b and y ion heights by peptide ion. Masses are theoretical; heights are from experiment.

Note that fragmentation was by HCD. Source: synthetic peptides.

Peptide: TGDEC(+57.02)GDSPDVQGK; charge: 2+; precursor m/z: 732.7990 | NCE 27
moz=147.113, i=5, assignment=y1; moz=159.076, i=7, assignment=b2; moz=204.134, i=51, assignment=y2; moz=274.103, i=38, assignment=b3; moz=332.193, i=49, assignment=y3; moz=403.146, i=32, assignment=b4; moz=431.261, i=17, assignment=y4; moz=531.730, i=16, assignment=y10²⁺; moz=546.288, i=4, assignment=y5; moz=563.177, i=20, assignment=b5
moz=596.251, i=6, assignment=y11²⁺; moz=620.198, i=4, assignment=b6; moz=643.341, i=62, assignment=y6; moz=653.764, i=5, assignment=y12²⁺; moz=682.275, i=6, assignment=y13²⁺; moz=730.373, i=52, assignment=y7; moz=735.225, i=21, assignment=b7; moz=822.257, i=13, assignment=b8; moz=845.400, i=21, assignment=y8; moz=902.421, i=100, assignment=y9
moz=1034.337, i=9, assignment=b10; moz=1062.452, i=77, assignment=y10; moz=1133.405, i=14, assignment=b11; moz=1191.495, i=12, assignment=y11; moz=1261.464, i=15, assignment=b12; moz=1306.522, i=6, assignment=y12

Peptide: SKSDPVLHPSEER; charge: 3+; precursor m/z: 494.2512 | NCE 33
moz=175.119, i=8, assignment=y1; moz=216.134, i=21, assignment=b2; moz=258.127, i=1, assignment=b5²⁺; moz=303.166, i=3, assignment=b3; moz=304.162, i=17, assignment=y2; moz=307.661, i=1, assignment=b6²⁺; moz=309.148, i=20, assignment=y5²⁺; moz=364.203, i=1, assignment=b7²⁺; moz=377.678, i=16, assignment=y6²⁺; moz=418.193, i=11, assignment=b4
moz=432.732, i=3, assignment=b8²⁺; moz=433.204, i=2, assignment=y3; moz=434.220, i=7, assignment=y7²⁺; moz=483.754, i=2, assignment=y8²⁺; moz=515.246, i=2, assignment=b5; moz=520.236, i=10, assignment=y4; moz=524.775, i=1, assignment=b10²⁺; moz=532.280, i=66, assignment=y9²⁺; moz=589.296, i=1, assignment=b11²⁺; moz=589.794, i=7, assignment=y10²⁺
moz=614.314, i=6, assignment=b6; moz=617.289, i=100, assignment=y5; moz=633.310, i=30, assignment=y11²⁺; moz=653.817, i=1, assignment=b12²⁺; moz=697.357, i=1, assignment=y12²⁺; moz=727.398, i=10, assignment=b7; moz=754.348, i=29, assignment=y6; moz=864.457, i=3, assignment=b8; moz=867.432, i=14, assignment=y7; moz=966.500, i=3, assignment=y8
moz=1063.553, i=3, assignment=y9

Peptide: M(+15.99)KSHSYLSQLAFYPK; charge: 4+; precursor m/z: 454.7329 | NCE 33
moz=147.113, i=20, assignment=y1; moz=244.166, i=100, assignment=y2; moz=276.138, i=1, assignment=b2; moz=277.652, i=2, assignment=y4²⁺; moz=313.171, i=1, assignment=y5²⁺; moz=317.485, i=2, assignment=b8³⁺; moz=375.666, i=10, assignment=b6²⁺; moz=407.229, i=19, assignment=y3; moz=432.208, i=26, assignment=b7²⁺; moz=475.724, i=20, assignment=b8²⁺
moz=500.229, i=3, assignment=b4; moz=539.753, i=20, assignment=b9²⁺; moz=554.297, i=26, assignment=y4; moz=587.261, i=4, assignment=b5; moz=615.332, i=1, assignment=y10²⁺; moz=625.334, i=32, assignment=y5; moz=738.419, i=5, assignment=y6; moz=750.324, i=5, assignment=b6; moz=863.408, i=5, assignment=b7; moz=950.440, i=2, assignment=b8
moz=1078.499, i=2, assignment=b9

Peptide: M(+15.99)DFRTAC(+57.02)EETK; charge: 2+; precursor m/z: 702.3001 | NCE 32
moz=147.113, i=30, assignment=y1; moz=248.160, i=63, assignment=y2; moz=263.070, i=4, assignment=b2; moz=377.203, i=7, assignment=y3; moz=449.681, i=4, assignment=b7²⁺; moz=506.246, i=4, assignment=y4; moz=514.202, i=4, assignment=b8²⁺; moz=566.239, i=3, assignment=b4; moz=571.269, i=100, assignment=y9²⁺; moz=578.724, i=5, assignment=b9²⁺
moz=666.276, i=6, assignment=y5; moz=667.287, i=4, assignment=b5; moz=737.313, i=5, assignment=y6; moz=738.324, i=8, assignment=b6; moz=838.361, i=5, assignment=y7; moz=898.355, i=7, assignment=b7; moz=994.462, i=2, assignment=y8; moz=1027.397, i=15, assignment=b8; moz=1141.531, i=3, assignment=y9; moz=1156.440, i=23, assignment=b9
moz=1257.487, i=8, assignment=b10

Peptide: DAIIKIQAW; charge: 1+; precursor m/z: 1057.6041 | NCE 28
moz=187.071, i=2, assignment=b2; moz=205.097, i=1, assignment=y1; moz=276.134, i=1, assignment=y2; moz=300.155, i=73, assignment=b3; moz=404.193, i=2, assignment=y3; moz=413.239, i=56, assignment=b4; moz=517.277, i=2, assignment=y4; moz=541.334, i=15, assignment=b5; moz=645.372, i=35, assignment=y5; moz=654.419, i=100, assignment=b6
moz=758.456, i=15, assignment=y6; moz=782.477, i=49, assignment=b7; moz=853.514, i=54, assignment=b8; moz=871.540, i=5, assignment=y7; moz=942.577, i=4, assignment=y8

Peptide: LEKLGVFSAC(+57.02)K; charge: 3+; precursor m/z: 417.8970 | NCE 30
moz=147.113, i=16, assignment=y1; moz=243.134, i=10, assignment=b2; moz=306.644, i=9, assignment=y5²⁺; moz=307.143, i=59, assignment=y2; moz=371.229, i=14, assignment=b3; moz=378.181, i=33, assignment=y3; moz=465.213, i=100, assignment=y4; moz=484.313, i=3, assignment=b4; moz=505.279, i=15, assignment=y9²⁺; moz=541.334, i=13, assignment=b5
moz=569.800, i=10, assignment=y10²⁺; moz=612.281, i=64, assignment=y5; moz=640.403, i=16, assignment=b6; moz=711.349, i=6, assignment=y6; moz=768.371, i=37, assignment=y7; moz=881.455, i=34, assignment=y8

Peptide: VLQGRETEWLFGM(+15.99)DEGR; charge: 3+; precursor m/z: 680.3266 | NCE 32
moz=175.119, i=5, assignment=y1; moz=213.160, i=15, assignment=b2; moz=232.140, i=13, assignment=y2; moz=312.126, i=2, assignment=y5²⁺; moz=340.637, i=2, assignment=y6²⁺; moz=341.218, i=4, assignment=b3; moz=361.183, i=26, assignment=y3; moz=414.171, i=23, assignment=y7²⁺; moz=457.241, i=5, assignment=b8²⁺; moz=476.210, i=15, assignment=y4
moz=550.280, i=15, assignment=b9²⁺; moz=554.341, i=1, assignment=b5; moz=606.822, i=9, assignment=b10²⁺; moz=623.245, i=13, assignment=y5; moz=680.267, i=100, assignment=y6; moz=784.431, i=4, assignment=b7; moz=827.335, i=96, assignment=y7; moz=849.881, i=13, assignment=y14²⁺; moz=913.474, i=85, assignment=b8; moz=913.910, i=25, assignment=y15²⁺
moz=940.419, i=16, assignment=y8; moz=970.452, i=6, assignment=y16²⁺; moz=1099.553, i=56, assignment=b9; moz=1126.499, i=3, assignment=y9; moz=1212.637, i=29, assignment=b10

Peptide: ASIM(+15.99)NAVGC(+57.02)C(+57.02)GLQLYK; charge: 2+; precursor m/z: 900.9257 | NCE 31
moz=147.113, i=15, assignment=y1; moz=159.076, i=4, assignment=b2; moz=272.160, i=12, assignment=b3; moz=310.176, i=26, assignment=y2; moz=419.196, i=15, assignment=b4; moz=423.260, i=13, assignment=y3; moz=533.239, i=7, assignment=b5; moz=551.319, i=18, assignment=y4; moz=604.276, i=22, assignment=b6; moz=703.344, i=6, assignment=b7
moz=721.424, i=9, assignment=y6; moz=881.455, i=14, assignment=y7; moz=1041.486, i=16, assignment=y8; moz=1098.507, i=100, assignment=y9; moz=1197.575, i=45, assignment=y10; moz=1268.613, i=19, assignment=y11; moz=1382.656, i=14, assignment=y12; moz=1529.691, i=8, assignment=y13

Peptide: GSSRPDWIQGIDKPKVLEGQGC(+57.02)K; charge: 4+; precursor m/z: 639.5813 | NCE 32
moz=147.113, i=18, assignment=y1; moz=307.143, i=10, assignment=y2; moz=364.165, i=14, assignment=y3; moz=393.680, i=21, assignment=b7²⁺; moz=450.222, i=12, assignment=b8²⁺; moz=549.245, i=18, assignment=y5; moz=558.298, i=10, assignment=y10²⁺; moz=600.274, i=51, assignment=b6; moz=622.345, i=15, assignment=y11²⁺; moz=678.288, i=18, assignment=y6
moz=679.858, i=16, assignment=y12²⁺; moz=736.401, i=7, assignment=y13²⁺; moz=764.911, i=84, assignment=y14²⁺; moz=786.353, i=100, assignment=b7; moz=791.372, i=17, assignment=y7; moz=828.941, i=39, assignment=y15²⁺; moz=899.437, i=36, assignment=b8; moz=1115.588, i=26, assignment=y10

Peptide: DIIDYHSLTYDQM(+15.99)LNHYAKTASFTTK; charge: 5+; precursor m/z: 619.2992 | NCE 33
moz=147.113, i=45, assignment=y1; moz=229.118, i=100, assignment=b2; moz=248.160, i=35, assignment=y2; moz=342.202, i=5, assignment=b3; moz=349.208, i=23, assignment=y3; moz=442.248, i=8, assignment=y8²⁺; moz=496.277, i=18, assignment=y4; moz=543.608, i=6, assignment=y14³⁺; moz=559.298, i=18, assignment=y10²⁺; moz=583.309, i=49, assignment=y5
moz=624.637, i=16, assignment=y16³⁺; moz=627.828, i=25, assignment=y11²⁺; moz=654.346, i=39, assignment=y6; moz=678.991, i=21, assignment=y17³⁺; moz=684.849, i=28, assignment=y12²⁺; moz=741.391, i=41, assignment=y13²⁺; moz=755.393, i=58, assignment=y7; moz=779.379, i=8, assignment=y20³⁺; moz=814.909, i=41, assignment=y14²⁺; moz=825.065, i=9, assignment=y21³⁺
moz=878.938, i=15, assignment=y15²⁺; moz=883.488, i=20, assignment=y8; moz=917.762, i=8, assignment=y23³⁺; moz=936.451, i=21, assignment=y16²⁺; moz=954.525, i=22, assignment=y9; moz=1017.983, i=10, assignment=y17²⁺; moz=1117.589, i=15, assignment=y10

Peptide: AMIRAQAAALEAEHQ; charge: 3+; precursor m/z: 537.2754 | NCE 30
moz=147.076, i=47, assignment=y1; moz=203.085, i=11, assignment=b2; moz=284.135, i=55, assignment=y2; moz=336.187, i=19, assignment=b6²⁺; moz=363.674, i=17, assignment=y6²⁺; moz=371.705, i=34, assignment=b7²⁺; moz=407.224, i=28, assignment=b8²⁺; moz=413.178, i=20, assignment=y3; moz=442.742, i=11, assignment=b9²⁺; moz=472.270, i=7, assignment=b4
moz=484.215, i=63, assignment=y4; moz=543.307, i=7, assignment=b5; moz=613.258, i=97, assignment=y5; moz=647.829, i=6, assignment=y12²⁺; moz=671.366, i=30, assignment=b6; moz=704.371, i=41, assignment=y13²⁺; moz=726.342, i=50, assignment=y6; moz=732.375, i=3, assignment=b14²⁺; moz=742.403, i=67, assignment=b7; moz=769.891, i=7, assignment=y14²⁺
moz=797.379, i=52, assignment=y7; moz=813.440, i=59, assignment=b8; moz=868.416, i=12, assignment=y8; moz=884.477, i=100, assignment=b9; moz=939.453, i=4, assignment=y9; moz=997.561, i=10, assignment=b10